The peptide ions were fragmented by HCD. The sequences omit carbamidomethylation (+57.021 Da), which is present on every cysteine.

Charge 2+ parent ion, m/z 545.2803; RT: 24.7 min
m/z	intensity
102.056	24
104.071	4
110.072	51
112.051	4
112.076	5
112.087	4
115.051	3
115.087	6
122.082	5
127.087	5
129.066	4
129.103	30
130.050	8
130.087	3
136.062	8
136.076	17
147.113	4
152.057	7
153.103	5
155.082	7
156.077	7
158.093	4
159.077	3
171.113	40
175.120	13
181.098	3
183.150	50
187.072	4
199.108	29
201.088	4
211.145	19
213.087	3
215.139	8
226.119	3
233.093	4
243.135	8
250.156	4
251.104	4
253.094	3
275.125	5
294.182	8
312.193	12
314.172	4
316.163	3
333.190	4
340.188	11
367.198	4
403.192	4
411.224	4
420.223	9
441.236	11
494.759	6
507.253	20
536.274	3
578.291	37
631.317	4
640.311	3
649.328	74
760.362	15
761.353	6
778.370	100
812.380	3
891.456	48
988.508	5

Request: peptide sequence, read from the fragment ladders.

The neutral mass of the precursor (m/z 545.2803, 2+) is 1088.546 Da.

y series, reading in from the C-terminus, initial value water plus a proton (19.018):
y1 175.120: +156.102 = R
y3 333.190: +158.070 = perhaps A + S, or G + T (order unknown)
y4 420.223: +87.033 = S
y5 507.253: +87.030 = S
y6 578.291: +71.038 = A
y7 649.328: +71.037 = A
y8 778.370: +129.042 = E
y9 891.456: +113.086 = L/I
y10 988.508: +97.052 = P
Subtracting the last y ion from MH+: 101.05 = T

b ions, from the N-terminus, starting at a proton (1.007):
b2 199.108: +198.101 = perhaps P + T (order unknown)
b3 312.193: +113.085 = L/I
b4 441.236: +129.043 = E

The steps fix TPLEAASS[gap 158.070]R, where a mass stands for residues that they leave open. Leu and Ile weigh the same, so both are written L.

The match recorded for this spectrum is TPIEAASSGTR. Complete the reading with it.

The gap of 158.070 is GT, calculated 158.069.
The peptide's calculated mass is 1088.546 Da.

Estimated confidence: very high, 99%
Fragment ions:
175.12  y1
333.19  y3
420.22  y4
507.25  y5
578.29  y6
649.33  y7
778.37  y8
891.46  y9
988.51  y10
494.76  y10^2
199.11  b2
312.19  b3
441.24  b4
158.09  y1-NH3
316.16  y3-NH3
403.19  y4-NH3
631.32  y7-H2O
760.36  y8-H2O
181.10  b2-H2O
294.18  b3-H2O
171.11  a2
536.27  parent-H2O^2
159.08  int. AS
183.15  int. PI-CO
201.09  int. EA
211.15  int. PI
215.14  int. IE-CO
243.14  int. IE
314.17  int. IEA
340.19  int. PIE
411.22  int. PIEA
102.06  imm. E
112.09  imm. R-NH3